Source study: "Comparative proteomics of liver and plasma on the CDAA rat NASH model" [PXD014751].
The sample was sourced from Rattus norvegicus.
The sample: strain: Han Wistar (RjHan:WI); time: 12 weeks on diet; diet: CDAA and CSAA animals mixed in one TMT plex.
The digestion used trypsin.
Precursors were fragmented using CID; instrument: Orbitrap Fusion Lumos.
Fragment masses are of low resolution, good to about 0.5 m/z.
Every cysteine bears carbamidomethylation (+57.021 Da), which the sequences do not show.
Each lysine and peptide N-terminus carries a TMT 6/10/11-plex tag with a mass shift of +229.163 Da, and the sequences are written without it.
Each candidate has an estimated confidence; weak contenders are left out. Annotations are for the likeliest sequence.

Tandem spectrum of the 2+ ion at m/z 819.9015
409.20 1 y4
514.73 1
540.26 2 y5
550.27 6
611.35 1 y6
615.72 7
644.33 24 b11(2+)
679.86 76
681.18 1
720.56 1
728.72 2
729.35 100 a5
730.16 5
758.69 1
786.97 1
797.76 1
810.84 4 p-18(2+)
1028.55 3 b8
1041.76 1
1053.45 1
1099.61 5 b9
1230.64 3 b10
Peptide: NINADEAAAMGAVY
Estimated probability: 0.60